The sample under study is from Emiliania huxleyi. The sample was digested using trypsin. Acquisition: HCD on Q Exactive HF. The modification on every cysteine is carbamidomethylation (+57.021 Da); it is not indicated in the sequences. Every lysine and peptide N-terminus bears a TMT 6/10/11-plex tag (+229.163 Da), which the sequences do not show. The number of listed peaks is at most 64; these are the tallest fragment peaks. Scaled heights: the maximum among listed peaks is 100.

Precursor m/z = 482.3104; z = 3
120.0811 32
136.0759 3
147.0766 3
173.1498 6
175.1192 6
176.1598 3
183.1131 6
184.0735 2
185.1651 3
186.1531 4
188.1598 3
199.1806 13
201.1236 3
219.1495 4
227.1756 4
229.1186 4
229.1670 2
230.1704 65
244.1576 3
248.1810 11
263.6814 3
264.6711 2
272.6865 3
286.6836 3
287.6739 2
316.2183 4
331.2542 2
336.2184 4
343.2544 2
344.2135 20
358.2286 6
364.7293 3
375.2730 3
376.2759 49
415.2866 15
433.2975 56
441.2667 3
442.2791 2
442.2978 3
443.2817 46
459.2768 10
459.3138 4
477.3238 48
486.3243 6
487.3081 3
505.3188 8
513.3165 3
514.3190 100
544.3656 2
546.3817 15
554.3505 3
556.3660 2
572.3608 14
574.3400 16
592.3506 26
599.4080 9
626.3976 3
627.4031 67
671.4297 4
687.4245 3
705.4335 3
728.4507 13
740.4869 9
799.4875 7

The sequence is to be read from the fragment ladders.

The precursor appears at m/z 482.3104 with charge 3+; its neutral mass is 1443.909 Da.

y ladder, starting at 19.018 for water plus a proton, read from the C-terminus:
y1 376.2759: +357.2581 = K(+229.16)
y2 477.3238: +101.0479 = T
y3 592.3506: +115.0268 = D
y4 705.4335: +113.0829 = L/I
From the end of the y ladder to the whole peptide (MH+): 739.48 = a gap that this step does not resolve

In the b series, reading runs from the N-terminus and begins at a proton (1.007):
b1 344.2135: +343.2062 = N with the terminal +229.16
b2 443.2817: +99.0682 = V
b3 514.3190: +71.0373 = A
b4 627.4031: +113.0841 = L/I
b5 740.4869: +113.0838 = L/I

Peptide match NVAILLDTK; calc. mass 1443.907 Da. Note that the steps do not separate L from I.

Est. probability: 99%
Interpreted peaks:
199.1806	internal-IL-CO
201.1236	internal-LD-CO
227.1756	internal-IL
229.1186	internal-LD
230.1704	cleaved tag
287.6739	y3-H2O^2
316.2183	a1
344.2135	b1
376.2759	y1
415.2866	a2
443.2817	b2
459.3138	y2-H2O
477.3238	y2
486.3243	a3
514.3190	b3
574.3400	y3-H2O
592.3506	y3
599.4080	a4
627.4031	b4
687.4245	y4-H2O
705.4335	y4
740.4869	b5